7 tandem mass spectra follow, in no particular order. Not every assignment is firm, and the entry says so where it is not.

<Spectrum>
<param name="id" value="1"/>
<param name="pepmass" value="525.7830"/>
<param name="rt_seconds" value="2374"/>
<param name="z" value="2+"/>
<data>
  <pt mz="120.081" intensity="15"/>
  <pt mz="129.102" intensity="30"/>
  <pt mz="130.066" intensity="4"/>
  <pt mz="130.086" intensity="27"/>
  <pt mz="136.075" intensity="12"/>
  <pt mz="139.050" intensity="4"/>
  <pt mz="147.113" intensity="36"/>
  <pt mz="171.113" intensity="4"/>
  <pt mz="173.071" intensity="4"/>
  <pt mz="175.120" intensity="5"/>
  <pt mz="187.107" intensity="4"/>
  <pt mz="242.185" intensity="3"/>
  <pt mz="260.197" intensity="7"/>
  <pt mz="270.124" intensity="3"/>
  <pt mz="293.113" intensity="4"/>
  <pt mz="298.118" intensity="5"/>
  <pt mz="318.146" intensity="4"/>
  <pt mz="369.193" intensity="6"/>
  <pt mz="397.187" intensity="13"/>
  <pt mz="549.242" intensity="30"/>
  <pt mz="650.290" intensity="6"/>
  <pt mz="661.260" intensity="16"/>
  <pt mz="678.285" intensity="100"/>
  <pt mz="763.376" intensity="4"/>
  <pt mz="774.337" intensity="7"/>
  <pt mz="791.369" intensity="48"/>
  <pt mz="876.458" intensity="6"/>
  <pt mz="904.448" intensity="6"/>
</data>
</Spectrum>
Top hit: (carb)-ARYDEIIK
Confidence in the match: 85%
Not ruled out: none close
Marked peaks: 678.285 [b5+], 791.369 [b6+], 147.113 [y1+], 129.102 [y1-H2O+], 549.242 [b4+], 130.086 [y1-NH3+], 661.260 [b5-NH3+], 136.075 [immonium Y], 260.197 [y2+], 774.337 [b6-NH3+], 876.458 [a7+], 650.290 [a5+], 904.448 [b7+], 763.376 [a6+], 242.185 [y2-H2O+]

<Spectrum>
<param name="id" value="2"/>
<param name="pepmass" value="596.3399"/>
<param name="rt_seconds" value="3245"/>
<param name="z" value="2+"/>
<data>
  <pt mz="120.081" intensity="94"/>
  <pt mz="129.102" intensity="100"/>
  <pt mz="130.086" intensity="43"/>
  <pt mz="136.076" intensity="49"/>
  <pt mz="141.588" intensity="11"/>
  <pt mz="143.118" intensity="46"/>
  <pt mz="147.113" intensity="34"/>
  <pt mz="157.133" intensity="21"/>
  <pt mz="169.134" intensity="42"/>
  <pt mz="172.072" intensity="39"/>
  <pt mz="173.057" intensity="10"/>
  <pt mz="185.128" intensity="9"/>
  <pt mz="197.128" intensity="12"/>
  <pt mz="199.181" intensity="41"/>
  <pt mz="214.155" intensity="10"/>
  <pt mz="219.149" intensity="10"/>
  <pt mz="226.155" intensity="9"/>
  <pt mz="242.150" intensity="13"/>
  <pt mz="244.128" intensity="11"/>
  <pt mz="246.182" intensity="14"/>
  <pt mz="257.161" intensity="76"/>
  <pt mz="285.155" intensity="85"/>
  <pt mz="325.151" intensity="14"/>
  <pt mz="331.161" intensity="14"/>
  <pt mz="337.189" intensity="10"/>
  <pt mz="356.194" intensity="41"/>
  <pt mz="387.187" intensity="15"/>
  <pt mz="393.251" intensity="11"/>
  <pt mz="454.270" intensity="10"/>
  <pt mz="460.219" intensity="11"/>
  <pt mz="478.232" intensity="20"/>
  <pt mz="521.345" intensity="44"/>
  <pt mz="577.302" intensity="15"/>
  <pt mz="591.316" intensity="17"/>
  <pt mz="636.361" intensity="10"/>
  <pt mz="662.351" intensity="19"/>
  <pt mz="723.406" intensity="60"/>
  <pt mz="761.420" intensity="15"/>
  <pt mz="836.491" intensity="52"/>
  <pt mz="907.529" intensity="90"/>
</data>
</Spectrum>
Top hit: (carb)-AGIALSDKFVK
Confidence in the match: 85%
Not ruled out: none close
Marked peaks: 129.102 [y1-H2O+], 120.081 [immonium F], 907.529 [y8+], 285.155 [b3+], 257.161 [a3+], 723.406 [y6+], 836.491 [y7+], 521.345 [y4+], 130.086 [y1-NH3+], 356.194 [b4+], 172.072 [b2+], 147.113 [y1+], 157.133 [int(IA-CO)], 478.232 [int(SDKF)], 387.187 [int(ALSD)], 246.182 [y2+], 331.161 [int(SDK)], 242.150 [int(GIA)], 244.128 [int(DK)], 393.251 [y3+], 454.270 [y8++], 185.128 [int(IA)]

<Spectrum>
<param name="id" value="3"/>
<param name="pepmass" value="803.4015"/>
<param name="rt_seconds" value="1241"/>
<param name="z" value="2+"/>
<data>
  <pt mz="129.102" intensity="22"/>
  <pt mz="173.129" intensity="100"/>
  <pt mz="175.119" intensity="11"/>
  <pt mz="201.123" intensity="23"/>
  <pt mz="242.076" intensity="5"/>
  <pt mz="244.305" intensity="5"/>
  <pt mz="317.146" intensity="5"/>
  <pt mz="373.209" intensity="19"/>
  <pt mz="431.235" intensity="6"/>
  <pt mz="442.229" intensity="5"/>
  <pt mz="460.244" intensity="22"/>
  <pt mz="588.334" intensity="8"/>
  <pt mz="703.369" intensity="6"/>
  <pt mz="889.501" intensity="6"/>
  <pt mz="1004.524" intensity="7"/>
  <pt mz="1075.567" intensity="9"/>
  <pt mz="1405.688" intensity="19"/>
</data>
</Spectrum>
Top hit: TVDSGAADTTVKSPEK
Confidence in the match: 90%
Not ruled out: none close
Marked peaks: 173.129 [a2+], 201.123 [b2+], 460.244 [y4+], 129.102 [y1-H2O+], 373.209 [y3+], 1405.688 [y14+], 1075.567 [y10+], 588.334 [y5+], 1004.524 [y9+], 889.501 [y8+], 442.229 [y4-H2O+]

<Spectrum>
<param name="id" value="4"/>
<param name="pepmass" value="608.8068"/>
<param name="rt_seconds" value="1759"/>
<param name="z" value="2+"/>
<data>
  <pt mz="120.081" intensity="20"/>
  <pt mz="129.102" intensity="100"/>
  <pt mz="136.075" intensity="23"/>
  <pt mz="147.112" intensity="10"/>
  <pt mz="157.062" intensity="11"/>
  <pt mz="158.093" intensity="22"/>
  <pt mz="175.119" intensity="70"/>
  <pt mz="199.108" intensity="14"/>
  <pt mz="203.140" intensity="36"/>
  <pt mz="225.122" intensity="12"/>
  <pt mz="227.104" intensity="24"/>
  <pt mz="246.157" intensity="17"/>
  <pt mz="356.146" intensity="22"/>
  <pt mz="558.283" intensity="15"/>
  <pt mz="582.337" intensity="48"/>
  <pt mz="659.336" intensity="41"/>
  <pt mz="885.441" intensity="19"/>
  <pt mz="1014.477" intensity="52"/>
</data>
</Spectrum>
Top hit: VKAGDSTPEELA
Confidence in the match: 85%
Not ruled out: none close
Marked peaks: 1014.477 [b10+], 659.336 [b7+], 203.140 [y2+], 356.146 [int(PEE)], 885.441 [b9+], 558.283 [b6+]

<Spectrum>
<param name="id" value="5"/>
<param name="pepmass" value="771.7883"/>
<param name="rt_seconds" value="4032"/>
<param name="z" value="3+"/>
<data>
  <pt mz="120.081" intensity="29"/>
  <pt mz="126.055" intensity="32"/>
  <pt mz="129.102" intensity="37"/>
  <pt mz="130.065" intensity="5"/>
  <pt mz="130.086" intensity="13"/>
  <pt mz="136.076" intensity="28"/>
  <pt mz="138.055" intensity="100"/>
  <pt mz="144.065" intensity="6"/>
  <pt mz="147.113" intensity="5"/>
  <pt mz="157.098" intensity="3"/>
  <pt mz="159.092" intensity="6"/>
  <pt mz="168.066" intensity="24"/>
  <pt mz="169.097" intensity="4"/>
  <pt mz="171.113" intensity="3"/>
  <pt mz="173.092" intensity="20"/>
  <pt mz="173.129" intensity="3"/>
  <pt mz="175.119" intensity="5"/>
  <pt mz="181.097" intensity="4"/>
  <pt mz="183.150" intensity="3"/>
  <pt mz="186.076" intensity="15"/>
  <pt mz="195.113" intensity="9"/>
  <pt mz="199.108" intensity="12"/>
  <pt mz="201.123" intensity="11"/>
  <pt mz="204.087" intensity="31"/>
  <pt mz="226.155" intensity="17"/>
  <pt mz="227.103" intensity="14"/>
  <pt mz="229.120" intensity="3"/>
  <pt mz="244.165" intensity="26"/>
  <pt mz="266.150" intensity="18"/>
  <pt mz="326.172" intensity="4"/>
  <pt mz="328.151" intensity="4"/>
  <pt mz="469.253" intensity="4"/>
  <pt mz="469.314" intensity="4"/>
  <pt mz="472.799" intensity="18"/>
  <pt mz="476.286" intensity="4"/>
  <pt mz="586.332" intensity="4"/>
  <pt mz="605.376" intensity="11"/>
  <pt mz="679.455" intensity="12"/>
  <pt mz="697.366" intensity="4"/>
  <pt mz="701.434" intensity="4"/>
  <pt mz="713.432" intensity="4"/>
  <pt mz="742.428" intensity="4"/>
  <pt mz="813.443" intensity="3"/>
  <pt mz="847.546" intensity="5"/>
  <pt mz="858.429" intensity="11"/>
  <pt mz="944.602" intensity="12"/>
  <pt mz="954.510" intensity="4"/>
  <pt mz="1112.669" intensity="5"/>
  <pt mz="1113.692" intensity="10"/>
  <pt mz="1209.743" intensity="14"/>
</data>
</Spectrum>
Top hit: IPLYGSGSTLLPPAPPAPLPKPK selected as M+2
Confidence in the match: 90%
Not ruled out: none close
Marked peaks: 129.102 [y1-H2O+], 136.076 [immonium Y], 244.165 [y2+], 266.150 [int(PPA)], 472.799 [y9++], 226.155 [y2-H2O+], 1209.743 [y12+], 130.086 [y1-NH3+], 679.455 [y6+], 944.602 [y9+], 605.376 [y12++], 858.429 [b9-H2O+], 147.113 [y1+], 847.546 [y8+], 1112.669 [y11+], 469.314 [y4+], 476.286 [int(PPAPL)], 183.150 [a2+]

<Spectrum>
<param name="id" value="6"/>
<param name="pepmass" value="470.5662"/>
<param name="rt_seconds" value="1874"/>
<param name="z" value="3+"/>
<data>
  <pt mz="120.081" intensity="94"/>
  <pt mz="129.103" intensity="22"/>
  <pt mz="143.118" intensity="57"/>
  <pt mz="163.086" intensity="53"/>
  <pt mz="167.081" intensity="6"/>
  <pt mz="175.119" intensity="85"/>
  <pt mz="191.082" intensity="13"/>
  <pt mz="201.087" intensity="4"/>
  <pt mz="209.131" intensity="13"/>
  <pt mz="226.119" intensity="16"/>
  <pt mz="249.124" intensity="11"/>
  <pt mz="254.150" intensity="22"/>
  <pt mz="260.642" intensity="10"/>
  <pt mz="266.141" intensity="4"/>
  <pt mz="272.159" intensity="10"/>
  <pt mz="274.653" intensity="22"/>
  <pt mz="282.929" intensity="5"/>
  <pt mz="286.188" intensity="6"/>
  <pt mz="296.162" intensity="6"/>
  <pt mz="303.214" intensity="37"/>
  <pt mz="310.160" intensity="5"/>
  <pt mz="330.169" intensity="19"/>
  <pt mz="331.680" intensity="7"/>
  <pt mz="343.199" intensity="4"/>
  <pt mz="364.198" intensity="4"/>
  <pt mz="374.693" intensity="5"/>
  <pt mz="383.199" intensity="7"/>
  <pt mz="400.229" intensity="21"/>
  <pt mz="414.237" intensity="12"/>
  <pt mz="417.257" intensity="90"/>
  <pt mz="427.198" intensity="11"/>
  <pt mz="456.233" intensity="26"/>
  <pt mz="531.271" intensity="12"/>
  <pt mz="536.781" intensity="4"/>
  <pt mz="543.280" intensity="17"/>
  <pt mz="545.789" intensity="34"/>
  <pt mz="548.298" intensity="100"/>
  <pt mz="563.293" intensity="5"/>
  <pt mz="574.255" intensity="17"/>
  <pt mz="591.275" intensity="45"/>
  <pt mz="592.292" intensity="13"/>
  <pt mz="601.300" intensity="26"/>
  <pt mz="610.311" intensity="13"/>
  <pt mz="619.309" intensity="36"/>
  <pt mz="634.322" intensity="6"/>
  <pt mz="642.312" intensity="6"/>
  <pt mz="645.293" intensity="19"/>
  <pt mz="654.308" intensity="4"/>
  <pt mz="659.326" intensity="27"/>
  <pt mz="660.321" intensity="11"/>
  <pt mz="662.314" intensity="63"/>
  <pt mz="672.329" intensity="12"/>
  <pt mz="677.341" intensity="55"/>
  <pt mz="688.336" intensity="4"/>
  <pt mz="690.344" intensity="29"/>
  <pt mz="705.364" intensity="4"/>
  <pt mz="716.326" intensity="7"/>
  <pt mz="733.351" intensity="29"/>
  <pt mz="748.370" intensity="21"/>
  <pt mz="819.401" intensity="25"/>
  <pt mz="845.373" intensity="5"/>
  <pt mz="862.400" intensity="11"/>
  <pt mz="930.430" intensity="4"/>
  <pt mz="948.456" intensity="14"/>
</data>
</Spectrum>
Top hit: (cam)-FEKEAAEMNKR
Confidence in the match: 75%
Not ruled out: none close
Marked peaks: 548.298 [y4+], 120.081 [immonium F], 417.257 [y3+], 175.119 [y1+], 662.314 [b5+], 677.341 [y5+], 591.275 [b4+], 303.214 [y2+], 733.351 [b6+], 659.326 [y5-H2O+], 274.653 [y4++], 400.229 [y3-NH3+], 748.370 [y6+], 330.169 [y5-H2O++], 645.293 [b5-NH3+], 574.255 [b4-NH3+], 948.456 [y8+], 209.131 [y3++], 531.271 [y4-NH3+], 660.321 [y5-NH3+], 862.400 [b7+], 716.326 [b6-NH3+], 286.188 [y2-NH3+], 634.322 [a5+], 374.693 [y6++], 845.373 [b7-NH3+], 201.087 [int(EA)], 266.141 [y4-NH3++]

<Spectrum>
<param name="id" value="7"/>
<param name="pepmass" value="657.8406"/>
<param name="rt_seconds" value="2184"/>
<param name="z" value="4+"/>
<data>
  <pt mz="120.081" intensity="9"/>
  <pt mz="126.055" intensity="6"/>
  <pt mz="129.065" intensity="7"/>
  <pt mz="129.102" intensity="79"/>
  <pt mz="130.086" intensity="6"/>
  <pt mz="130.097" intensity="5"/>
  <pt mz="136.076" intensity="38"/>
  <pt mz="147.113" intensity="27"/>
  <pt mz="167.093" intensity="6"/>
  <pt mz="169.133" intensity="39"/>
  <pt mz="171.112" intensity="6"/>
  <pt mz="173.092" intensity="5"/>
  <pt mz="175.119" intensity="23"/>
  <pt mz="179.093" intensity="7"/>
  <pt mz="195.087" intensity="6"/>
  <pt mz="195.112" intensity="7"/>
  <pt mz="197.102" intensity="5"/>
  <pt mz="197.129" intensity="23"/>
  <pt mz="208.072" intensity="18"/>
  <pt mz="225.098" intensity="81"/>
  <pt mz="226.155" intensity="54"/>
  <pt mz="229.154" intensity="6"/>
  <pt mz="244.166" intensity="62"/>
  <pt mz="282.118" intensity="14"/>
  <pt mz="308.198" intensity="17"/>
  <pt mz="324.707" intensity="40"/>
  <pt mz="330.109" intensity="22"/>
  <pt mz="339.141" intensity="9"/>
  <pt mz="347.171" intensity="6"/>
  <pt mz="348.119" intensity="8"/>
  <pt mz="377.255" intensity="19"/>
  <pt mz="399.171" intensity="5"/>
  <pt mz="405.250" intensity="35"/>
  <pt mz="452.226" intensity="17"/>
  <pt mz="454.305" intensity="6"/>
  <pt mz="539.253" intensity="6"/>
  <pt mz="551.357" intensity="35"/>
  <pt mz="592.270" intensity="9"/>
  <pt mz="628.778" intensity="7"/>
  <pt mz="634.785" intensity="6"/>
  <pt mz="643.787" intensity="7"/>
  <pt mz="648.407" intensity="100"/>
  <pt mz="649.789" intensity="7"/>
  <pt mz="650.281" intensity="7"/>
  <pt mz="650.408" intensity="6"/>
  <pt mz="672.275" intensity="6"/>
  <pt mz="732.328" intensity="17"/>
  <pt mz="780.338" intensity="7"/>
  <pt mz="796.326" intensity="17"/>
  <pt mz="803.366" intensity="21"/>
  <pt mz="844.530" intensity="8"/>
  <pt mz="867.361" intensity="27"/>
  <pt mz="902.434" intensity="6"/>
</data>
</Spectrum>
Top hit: SHGGLSYGQNGSHFEPKPVPPPIPK selected as M+1
Confidence in the match: 85%
Not ruled out: none close
Marked peaks: 648.407 [y6+], 225.098 [b2+], 129.102 [y1-H2O+], 244.166 [y2+], 226.155 [y2-H2O+], 324.707 [y6++], 169.133 [int(PV-CO)], 136.076 [immonium Y], 551.357 [y5+], 405.250 [int(PPPI)], 147.113 [y1+], 197.129 [int(PV)], 452.226 [b5+], 308.198 [int(PPI)], 282.118 [b3+], 120.081 [immonium F], 339.141 [b4+], 844.530 [y8+], 195.112 [int(PP)], 454.305 [y4+], 195.087 [int(HG)], 167.093 [int(HG-CO)], 539.253 [b6+], 171.112 [int(GL)], 130.086 [y1-NH3+], 197.102 [a2+]

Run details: Species of origin: Arabidopsis thaliana. Immunoprecipitation-mass spectrometry to identify proteins interacting with COMPANION OF CELLULOSE SYNTHASE 1 (CC1), a cellulose synthase complex component that maintains cellulose synthesis under salt stress. GFP-CC1 expressed in the cc1cc2 double mutant was pulled down with anti-GFP beads, with the plasma membrane marker GFP-Lti6b as negative control. Conditions of this sample: material: seedlings; time: 10 days growth; medium: liquid half-strength Murashige and Skoog with 1% sucrose; extract: microsomal fraction, anti-GFP immunoprecipitation. Proteins were proteolysed with trypsin. Instrument and fragmentation method: Q Exactive HF, HCD.